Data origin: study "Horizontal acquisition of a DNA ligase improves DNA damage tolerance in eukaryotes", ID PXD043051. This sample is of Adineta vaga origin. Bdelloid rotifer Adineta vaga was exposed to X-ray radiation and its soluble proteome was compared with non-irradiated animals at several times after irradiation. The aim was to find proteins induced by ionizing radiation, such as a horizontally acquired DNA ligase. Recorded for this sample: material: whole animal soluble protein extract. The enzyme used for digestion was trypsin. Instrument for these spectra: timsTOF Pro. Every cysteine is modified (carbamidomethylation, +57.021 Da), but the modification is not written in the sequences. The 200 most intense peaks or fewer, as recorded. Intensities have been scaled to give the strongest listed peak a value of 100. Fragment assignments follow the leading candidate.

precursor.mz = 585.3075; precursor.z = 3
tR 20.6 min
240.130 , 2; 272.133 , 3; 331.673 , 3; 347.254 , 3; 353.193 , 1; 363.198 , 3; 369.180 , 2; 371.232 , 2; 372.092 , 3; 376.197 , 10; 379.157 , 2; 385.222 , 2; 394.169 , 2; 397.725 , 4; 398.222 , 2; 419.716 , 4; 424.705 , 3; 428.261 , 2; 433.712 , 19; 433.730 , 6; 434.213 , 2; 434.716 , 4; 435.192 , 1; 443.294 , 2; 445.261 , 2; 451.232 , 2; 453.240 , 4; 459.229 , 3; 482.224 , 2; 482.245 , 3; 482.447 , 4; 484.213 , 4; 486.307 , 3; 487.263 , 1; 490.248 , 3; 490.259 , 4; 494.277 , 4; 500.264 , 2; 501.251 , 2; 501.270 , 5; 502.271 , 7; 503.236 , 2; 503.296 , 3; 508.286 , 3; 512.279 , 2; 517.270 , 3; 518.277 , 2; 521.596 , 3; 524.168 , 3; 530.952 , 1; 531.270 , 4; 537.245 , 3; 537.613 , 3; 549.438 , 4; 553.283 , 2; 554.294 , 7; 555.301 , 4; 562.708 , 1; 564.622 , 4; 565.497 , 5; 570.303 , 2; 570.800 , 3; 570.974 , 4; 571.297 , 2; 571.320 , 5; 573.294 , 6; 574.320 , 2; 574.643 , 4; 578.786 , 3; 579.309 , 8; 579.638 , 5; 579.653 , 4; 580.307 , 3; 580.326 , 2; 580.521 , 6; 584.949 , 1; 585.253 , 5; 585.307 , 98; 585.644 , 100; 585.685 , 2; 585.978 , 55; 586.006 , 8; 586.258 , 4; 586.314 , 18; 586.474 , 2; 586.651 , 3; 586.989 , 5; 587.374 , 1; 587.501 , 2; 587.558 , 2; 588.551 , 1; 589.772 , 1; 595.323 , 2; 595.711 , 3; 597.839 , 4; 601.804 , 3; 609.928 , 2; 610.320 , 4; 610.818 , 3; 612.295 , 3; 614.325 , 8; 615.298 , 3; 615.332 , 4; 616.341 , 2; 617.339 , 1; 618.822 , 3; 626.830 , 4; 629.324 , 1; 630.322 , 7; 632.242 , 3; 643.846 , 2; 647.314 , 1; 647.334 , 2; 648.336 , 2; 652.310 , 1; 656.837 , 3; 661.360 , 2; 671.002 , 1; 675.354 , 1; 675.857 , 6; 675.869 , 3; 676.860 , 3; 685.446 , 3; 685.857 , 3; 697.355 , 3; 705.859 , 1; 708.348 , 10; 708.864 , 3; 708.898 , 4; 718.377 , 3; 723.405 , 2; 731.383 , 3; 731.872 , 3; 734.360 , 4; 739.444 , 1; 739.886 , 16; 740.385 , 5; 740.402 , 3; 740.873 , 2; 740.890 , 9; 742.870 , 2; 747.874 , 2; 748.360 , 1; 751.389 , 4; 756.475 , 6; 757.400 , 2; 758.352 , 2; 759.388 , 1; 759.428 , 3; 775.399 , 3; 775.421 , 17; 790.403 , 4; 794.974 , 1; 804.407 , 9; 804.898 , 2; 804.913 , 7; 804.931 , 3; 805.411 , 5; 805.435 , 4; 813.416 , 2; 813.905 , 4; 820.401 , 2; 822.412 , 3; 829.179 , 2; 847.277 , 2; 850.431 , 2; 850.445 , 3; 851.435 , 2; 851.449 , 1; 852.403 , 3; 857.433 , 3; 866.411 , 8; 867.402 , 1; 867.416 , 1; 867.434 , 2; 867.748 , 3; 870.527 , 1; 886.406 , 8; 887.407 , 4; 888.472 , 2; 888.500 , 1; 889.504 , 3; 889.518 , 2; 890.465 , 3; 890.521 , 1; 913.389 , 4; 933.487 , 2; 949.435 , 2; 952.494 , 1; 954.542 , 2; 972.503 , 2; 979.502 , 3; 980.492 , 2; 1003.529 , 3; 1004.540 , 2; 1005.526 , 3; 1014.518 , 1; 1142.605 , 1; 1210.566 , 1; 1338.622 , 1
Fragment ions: 371.232 [int(LKE)] | 376.197 [b6++] | 385.222 [b3+] | 424.705 [b7-H2O++] | 433.712 [b7++] | 434.213 [b7++ isotope] | 490.248 [b8++] | 494.277 [int(HDLK)] | 500.264 [y4-H2O+] | 501.251 [y4-NH3+] | 502.271 [y8++] | 554.294 [b9++] | 570.800 [y9++] | 571.297 [y9++ isotope] | 579.309 [parent-H2O+++] | 585.307 [parent+++] | 585.644 [parent+++ isotope] | 585.978 [parent+++ 2nd isotope] | 586.314 [parent+++ 3rd isotope] | 610.320 [b10-NH3++] | 610.818 [b10-NH3++ isotope] | 614.325 [b5+] | 615.332 [b5+ isotope] | 618.822 [b10++] | 629.324 [y5-H2O+] | 647.334 [y5+] | 648.336 [y5+ isotope] | 675.354 [b11++] | 731.383 [b12-NH3++] | 734.360 [b6-NH3+] | 739.886 [b12++] | 740.385 [b12++ isotope] | 742.870 [y12++] | 751.389 [b6+] | 757.400 [y6-H2O+] | 775.421 [y6+] | 804.407 [b13++] | 804.913 [b13++ isotope] | 805.411 [b13++ 2nd isotope] | 866.411 [b7+] | 867.416 [b7+ isotope] | 888.500 [y7+] | 979.502 [b8+] | 1003.529 [y8+] | 1004.540 [y8+ isotope]
Possible identities:
  LRDTQHDLKELEEK (confidence 0.99)
Modified residues: none
Chemical formula: C74H124N22O27
Mass error: +0.0 ppm
Observed mass: 1752.901 Da